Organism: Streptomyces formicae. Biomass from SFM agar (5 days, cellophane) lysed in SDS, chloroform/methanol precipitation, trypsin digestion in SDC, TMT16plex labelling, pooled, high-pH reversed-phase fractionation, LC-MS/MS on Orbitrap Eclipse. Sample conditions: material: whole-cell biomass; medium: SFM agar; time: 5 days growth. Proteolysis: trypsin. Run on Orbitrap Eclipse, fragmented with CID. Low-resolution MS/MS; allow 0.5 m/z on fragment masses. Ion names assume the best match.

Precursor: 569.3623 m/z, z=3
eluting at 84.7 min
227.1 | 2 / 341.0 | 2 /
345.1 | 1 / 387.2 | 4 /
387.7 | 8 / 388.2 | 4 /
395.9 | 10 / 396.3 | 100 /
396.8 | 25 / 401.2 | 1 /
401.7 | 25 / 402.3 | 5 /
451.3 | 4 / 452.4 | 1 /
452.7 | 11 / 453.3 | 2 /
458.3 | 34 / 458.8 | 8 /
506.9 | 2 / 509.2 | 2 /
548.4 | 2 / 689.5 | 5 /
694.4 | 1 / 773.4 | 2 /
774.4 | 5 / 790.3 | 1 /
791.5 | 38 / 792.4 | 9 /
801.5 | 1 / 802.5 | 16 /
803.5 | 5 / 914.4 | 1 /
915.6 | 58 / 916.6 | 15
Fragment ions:
451.3 → y1 +K(+304.21)
694.4 → y3 +EN
791.5 → y4 +P
396.3 → y4++
452.7 → y5++ +L
689.5 → b4
802.5 → b5 +L
401.7 → b5++
915.6 → b6 +L
458.3 → b6++
773.4 → y4-H2O
774.4 → y4-NH3
452.4 → y1 isotope
792.4 → y4 isotope
803.5 → b5 isotope
916.6 → b6 isotope
Peptide candidates:
1. (+304.21)-TIGLLLPENK(+304.21) [0.99]
Modified residues: a TMTpro tag on the N-terminus and a TMTpro tag on K10
Calculated mass: 1705.0635 Da
Bonds covered: 5 of 9
Neutral mass: 1705.065 Da